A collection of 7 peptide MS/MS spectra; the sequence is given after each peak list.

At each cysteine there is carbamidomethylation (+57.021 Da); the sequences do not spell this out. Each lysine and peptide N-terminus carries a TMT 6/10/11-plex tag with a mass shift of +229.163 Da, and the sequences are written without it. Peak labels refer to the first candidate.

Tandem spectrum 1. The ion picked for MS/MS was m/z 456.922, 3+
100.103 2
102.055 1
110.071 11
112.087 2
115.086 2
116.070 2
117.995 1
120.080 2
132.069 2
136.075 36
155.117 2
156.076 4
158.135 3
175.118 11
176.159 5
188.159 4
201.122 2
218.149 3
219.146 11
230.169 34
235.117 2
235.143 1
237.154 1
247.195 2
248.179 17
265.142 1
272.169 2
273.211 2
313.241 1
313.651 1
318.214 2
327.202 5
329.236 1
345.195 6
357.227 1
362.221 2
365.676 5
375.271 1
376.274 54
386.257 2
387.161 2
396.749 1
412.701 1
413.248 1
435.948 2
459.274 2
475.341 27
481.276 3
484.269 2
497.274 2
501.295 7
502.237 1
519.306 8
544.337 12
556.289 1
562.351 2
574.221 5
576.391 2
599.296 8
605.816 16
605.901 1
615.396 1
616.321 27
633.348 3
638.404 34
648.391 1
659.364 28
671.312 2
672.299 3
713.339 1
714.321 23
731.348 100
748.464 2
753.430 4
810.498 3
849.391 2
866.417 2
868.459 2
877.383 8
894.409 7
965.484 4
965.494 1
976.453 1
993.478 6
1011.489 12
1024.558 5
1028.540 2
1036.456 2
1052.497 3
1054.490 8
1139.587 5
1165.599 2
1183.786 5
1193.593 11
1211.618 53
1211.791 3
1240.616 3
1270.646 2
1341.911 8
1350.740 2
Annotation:
  376.274 y1 +K
  475.341 y2 +V
  638.404 y3 +Y
  753.430 y4 +D
  868.459 y5 +D
  1024.558 y6 +R
  345.195 b1 +D
  501.295 b2 +R
  616.321 b3 +D
  731.348 b4 +D
  894.409 b5 +Y
  993.478 b6 +V
  484.269 b2-NH3
  599.296 b3-NH3
  713.339 b4-H2O
  714.321 b4-NH3
  877.383 b5-NH3
  976.453 b6-NH3
  866.417 a5
  965.484 a6
  387.161 int. RDD
  112.087 Imm-R-NH3
  136.075 Imm-Y
  230.169 intact tag
Suggested sequence: DRDDYVK [very high, 99%]
Intensity explained: 54%
Observed mass: 1367.744 Da
Stretches of unproven order: none

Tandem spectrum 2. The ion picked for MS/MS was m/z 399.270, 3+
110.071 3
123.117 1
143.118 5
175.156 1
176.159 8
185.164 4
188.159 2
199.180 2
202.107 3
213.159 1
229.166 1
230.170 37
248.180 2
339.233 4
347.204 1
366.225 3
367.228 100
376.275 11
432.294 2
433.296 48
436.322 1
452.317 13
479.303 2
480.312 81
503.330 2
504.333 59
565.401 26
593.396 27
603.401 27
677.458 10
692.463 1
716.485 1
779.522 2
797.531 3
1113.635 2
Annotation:
  376.275 y1 +K
  433.296 y2 +G
  504.333 y3 +A
  603.401 y4 +V
  716.485 y5 +I
  367.228 b1 +H
  480.312 b2 +I
  593.396 b3 +I
  692.463 b4 +V
  339.233 a1
  452.317 a2
  565.401 a3
  185.164 int. IV-CO
  213.159 int. IV
  110.071 Imm-H
  230.170 intact tag
Suggested sequence: HIIVAGK [very high, 99%]
Intensity explained: 89%
Observed mass: 1194.788 Da
Stretches of unproven order: none

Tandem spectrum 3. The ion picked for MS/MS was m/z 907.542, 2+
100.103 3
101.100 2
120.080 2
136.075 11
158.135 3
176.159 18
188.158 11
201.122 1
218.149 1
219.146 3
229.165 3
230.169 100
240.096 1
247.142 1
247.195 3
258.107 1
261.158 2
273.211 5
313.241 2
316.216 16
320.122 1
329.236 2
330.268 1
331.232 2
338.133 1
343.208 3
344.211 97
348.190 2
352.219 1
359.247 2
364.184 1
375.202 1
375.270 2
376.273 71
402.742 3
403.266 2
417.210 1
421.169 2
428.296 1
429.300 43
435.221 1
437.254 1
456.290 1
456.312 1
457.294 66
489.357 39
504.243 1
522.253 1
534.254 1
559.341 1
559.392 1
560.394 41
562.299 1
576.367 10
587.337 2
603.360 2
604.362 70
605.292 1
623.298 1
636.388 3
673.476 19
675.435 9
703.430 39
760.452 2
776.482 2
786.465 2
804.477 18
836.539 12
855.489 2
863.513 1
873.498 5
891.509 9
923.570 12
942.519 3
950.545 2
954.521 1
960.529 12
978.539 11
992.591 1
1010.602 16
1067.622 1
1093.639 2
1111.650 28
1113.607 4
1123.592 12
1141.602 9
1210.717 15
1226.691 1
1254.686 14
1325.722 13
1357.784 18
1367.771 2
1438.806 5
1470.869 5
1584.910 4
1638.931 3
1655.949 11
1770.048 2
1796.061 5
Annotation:
  376.273 y1 +K
  489.357 y2 +L
  560.394 y3 +A
  673.476 y4 +L
  836.539 y5 +Y
  923.570 y6 +S
  1010.602 y7 +S
  1111.650 y8 +T
  1210.717 y9 +V
  1357.784 y10 +F
  1470.869 y11 +I
  344.211 b1 +N
  457.294 b2 +I
  604.362 b3 +F
  703.430 b4 +V
  804.477 b5 +T
  891.509 b6 +S
  978.539 b7 +S
  1141.602 b8 +Y
  1254.686 b9 +L
  1325.722 b10 +A
  1438.806 b11 +L
  359.247 y1-NH3
  992.591 y7-H2O
  1093.639 y8-H2O
  587.337 b3-NH3
  786.465 b5-H2O
  873.498 b6-H2O
  960.529 b7-H2O
  1123.592 b8-H2O
  316.216 a1
  429.300 a2
  576.367 a3
  675.435 a4
  776.482 a5
  863.513 a6
  950.545 a7
  1113.607 a8
  1226.691 a9
  201.122 int. VT
  219.146 int. FV-CO
  247.142 int. FV
  261.158 int. IF
  320.122 int. SSY-H2O
  338.133 int. SSY
  348.190 int. FVT
  364.184 int. SYL
  435.221 int. FVTS
  120.080 Imm-F
  136.075 Imm-Y
  230.169 intact tag
Suggested sequence: NIFVTSSYLALK [very high, 99%]
Intensity explained: 87%
Observed mass: 1813.069 Da
Stretches of unproven order: none

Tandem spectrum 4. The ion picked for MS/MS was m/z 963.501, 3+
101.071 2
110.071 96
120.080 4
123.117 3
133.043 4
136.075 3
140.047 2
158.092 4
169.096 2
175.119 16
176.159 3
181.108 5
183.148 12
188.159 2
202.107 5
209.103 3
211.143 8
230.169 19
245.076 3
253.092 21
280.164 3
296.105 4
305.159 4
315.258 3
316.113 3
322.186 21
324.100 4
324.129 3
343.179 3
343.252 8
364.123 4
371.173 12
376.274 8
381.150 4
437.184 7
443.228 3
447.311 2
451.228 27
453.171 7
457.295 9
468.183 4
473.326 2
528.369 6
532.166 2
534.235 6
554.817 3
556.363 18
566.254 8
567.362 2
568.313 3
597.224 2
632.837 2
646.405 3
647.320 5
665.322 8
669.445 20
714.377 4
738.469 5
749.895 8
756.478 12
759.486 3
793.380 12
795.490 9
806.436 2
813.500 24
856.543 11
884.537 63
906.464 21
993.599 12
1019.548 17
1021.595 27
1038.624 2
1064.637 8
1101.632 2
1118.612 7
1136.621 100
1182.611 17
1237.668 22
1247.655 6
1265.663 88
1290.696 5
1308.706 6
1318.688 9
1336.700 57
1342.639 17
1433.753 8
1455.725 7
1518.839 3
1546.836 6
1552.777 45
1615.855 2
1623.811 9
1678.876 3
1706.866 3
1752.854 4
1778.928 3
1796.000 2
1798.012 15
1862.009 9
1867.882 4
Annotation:
  175.119 y1 +R
  322.186 y2 +F
  451.228 y3 +E
  566.254 y4 +D
  665.322 y5 +V
  793.380 y6 +Q
  906.464 y7 +L
  1019.548 y8 +L
  1182.611 y9 +Y
  1342.639 y10 +C
  1455.725 y11 +L
  1552.777 y12 +P
  1623.811 y13 +A
  1752.854 y14 +E
  1867.882 y15 +D
  343.252 b1 +L
  457.295 b2 +N
  556.363 b3 +V
  669.445 b4 +L
  756.478 b5 +S
  813.500 b6 +G
  884.537 b7 +A
  1021.595 b8 +H
  1136.621 b9 +D
  1265.663 b10 +E
  1336.700 b11 +A
  1433.753 b12 +P
  1546.836 b13 +L
  1706.866 b14 +C
  158.092 y1-NH3
  305.159 y2-NH3
  738.469 b5-H2O
  795.490 b6-H2O
  1118.612 b9-H2O
  1247.655 b10-H2O
  1318.688 b11-H2O
  315.258 a1
  528.369 a3
  856.543 a7
  993.599 a8
  1237.668 a10
  1308.706 a11
  1518.839 a13
  1678.876 a14
  169.096 int. AP
  181.108 int. AH-CO
  183.148 int. PL-CO
  209.103 int. AH
  211.143 int. PL
  245.076 int. DE
  253.092 int. HD
  296.105 int. CY-CO
  316.113 int. DEA
  324.100 int. CY
  324.129 int. AHD
  371.173 int. PLC
  381.150 int. GAHD
  437.184 int. LCY
  453.171 int. AHDE
  534.235 int. PLCY
  647.320 int. PLCYL
  101.071 Imm-Q
  110.071 Imm-H
  120.080 Imm-F
  133.043 Imm-C(cam)
  136.075 Imm-Y
  230.169 intact tag
Suggested sequence: LNVLSGAHDEAPLCYLLQVDEFR [very high, 99%]
Intensity explained: 89%
Observed mass: 2887.481 Da
Stretches of unproven order: none

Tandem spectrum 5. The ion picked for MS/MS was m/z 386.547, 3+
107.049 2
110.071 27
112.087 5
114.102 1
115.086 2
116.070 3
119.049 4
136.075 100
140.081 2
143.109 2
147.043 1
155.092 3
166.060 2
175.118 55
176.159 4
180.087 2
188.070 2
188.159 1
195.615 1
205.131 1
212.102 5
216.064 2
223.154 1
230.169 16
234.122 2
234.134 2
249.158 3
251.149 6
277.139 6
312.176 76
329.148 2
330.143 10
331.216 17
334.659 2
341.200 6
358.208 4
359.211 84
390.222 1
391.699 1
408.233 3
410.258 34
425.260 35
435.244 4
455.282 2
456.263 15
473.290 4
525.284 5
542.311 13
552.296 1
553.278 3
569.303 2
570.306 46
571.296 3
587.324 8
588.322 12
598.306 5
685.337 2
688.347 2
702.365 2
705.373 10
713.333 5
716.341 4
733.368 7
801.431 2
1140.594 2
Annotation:
  175.118 y1 +R
  312.176 y2 +H
  425.260 y3 +L
  588.322 y4 +Y
  702.365 y5 +N
  359.211 b1 +E
  456.263 b2 +P
  570.306 b3 +N
  733.368 b4 +Y
  408.233 y3-NH3
  571.296 y4-NH3
  685.337 y5-NH3
  391.699 y6-NH3++
  552.296 b3-H2O
  553.278 b3-NH3
  716.341 b4-NH3
  331.216 a1
  542.311 a3
  705.373 a4
  212.102 int. PN
  223.154 int. LH-CO
  251.149 int. LH
  110.071 Imm-H
  112.087 Imm-R-NH3
  136.075 Imm-Y
  230.169 intact tag
Suggested sequence: EPNYLHR [very high, 99%]
Intensity explained: 79%
Observed mass: 1156.619 Da
Stretches of unproven order: none

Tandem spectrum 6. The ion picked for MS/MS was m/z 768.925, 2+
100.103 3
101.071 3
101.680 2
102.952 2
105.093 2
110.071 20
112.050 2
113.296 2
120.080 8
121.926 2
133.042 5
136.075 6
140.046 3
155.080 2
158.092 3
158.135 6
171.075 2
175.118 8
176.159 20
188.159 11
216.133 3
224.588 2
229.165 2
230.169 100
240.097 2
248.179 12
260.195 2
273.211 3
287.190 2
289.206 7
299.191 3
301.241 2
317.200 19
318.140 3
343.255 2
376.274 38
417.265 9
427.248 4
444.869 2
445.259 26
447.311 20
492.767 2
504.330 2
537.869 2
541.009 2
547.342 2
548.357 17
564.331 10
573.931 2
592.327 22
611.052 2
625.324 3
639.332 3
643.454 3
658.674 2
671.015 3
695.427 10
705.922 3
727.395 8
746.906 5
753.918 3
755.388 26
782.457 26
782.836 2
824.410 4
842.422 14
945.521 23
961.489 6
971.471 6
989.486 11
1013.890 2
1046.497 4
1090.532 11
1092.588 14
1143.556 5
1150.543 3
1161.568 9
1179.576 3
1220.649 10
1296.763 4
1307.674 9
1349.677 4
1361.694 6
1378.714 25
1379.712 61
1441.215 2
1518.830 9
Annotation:
  376.274 y1 +K
  447.311 y2 +A
  548.357 y3 +T
  695.427 y4 +F
  782.457 y5 +S
  945.521 y6 +Y
  1092.588 y7 +F
  1220.649 y8 +Q
  317.200 b1 +S
  445.259 b2 +Q
  592.327 b3 +F
  755.388 b4 +Y
  842.422 b5 +S
  989.486 b6 +F
  1090.532 b7 +T
  1161.568 b8 +A
  427.248 b2-H2O
  824.410 b5-H2O
  971.471 b6-H2O
  1143.556 b8-H2O
  289.206 a1
  417.265 a2
  564.331 a3
  727.395 a4
  961.489 a6
  101.071 Imm-Q
  120.080 Imm-F
  136.075 Imm-Y
  230.169 intact tag
Suggested sequence: SQFYSFTAK [very high, 99%]
Intensity explained: 60%
Observed mass: 1535.835 Da
Stretches of unproven order: none

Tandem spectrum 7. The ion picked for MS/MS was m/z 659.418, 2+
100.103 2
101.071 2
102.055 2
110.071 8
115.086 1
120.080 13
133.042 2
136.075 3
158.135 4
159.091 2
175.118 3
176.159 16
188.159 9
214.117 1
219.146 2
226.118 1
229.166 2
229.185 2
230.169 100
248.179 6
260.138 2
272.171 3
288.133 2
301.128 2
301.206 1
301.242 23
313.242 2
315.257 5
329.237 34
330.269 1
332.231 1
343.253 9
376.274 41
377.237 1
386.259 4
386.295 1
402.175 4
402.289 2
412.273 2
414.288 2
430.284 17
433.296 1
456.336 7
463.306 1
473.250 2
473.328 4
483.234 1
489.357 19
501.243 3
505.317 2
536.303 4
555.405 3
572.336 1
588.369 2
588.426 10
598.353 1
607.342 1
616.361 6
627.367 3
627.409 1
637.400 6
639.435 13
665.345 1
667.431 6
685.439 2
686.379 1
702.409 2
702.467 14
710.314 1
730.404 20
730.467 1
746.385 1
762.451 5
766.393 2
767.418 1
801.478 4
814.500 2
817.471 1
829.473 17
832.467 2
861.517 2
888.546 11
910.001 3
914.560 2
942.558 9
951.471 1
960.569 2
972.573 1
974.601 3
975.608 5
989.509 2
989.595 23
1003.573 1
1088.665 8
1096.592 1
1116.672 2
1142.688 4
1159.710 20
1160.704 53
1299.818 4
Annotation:
  376.274 y1 +K
  489.357 y2 +I
  588.426 y3 +V
  702.467 y4 +N
  888.546 y5 +W
  989.595 y6 +T
  329.237 b1 +V
  430.284 b2 +T
  616.361 b3 +W
  730.404 b4 +N
  829.473 b5 +V
  942.558 b6 +I
  685.439 y4-NH3
  972.573 y6-NH3
  412.273 b2-H2O
  598.353 b3-H2O
  301.242 a1
  402.289 a2
  588.369 a3
  702.409 a4
  801.478 a5
  914.560 a6
  402.175 int. TWN
  501.243 int. TWNV
  159.091 Imm-W
  230.169 intact tag
Suggested sequence: VTWNVIK [very high, 99%]
Intensity explained: 55%
Observed mass: 1316.821 Da
Stretches of unproven order: none

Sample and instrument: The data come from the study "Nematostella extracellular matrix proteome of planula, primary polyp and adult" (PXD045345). The sample material stems from Nematostella vectensis. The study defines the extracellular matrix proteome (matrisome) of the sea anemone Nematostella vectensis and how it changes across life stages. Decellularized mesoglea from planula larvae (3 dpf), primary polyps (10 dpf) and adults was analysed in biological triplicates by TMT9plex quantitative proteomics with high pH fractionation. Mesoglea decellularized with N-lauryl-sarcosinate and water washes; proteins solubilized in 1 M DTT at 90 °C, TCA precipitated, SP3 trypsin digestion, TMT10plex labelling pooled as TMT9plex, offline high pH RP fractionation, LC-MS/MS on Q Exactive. The peptides come from proteins digested with trypsin. Note that the instrument was Q Exactive.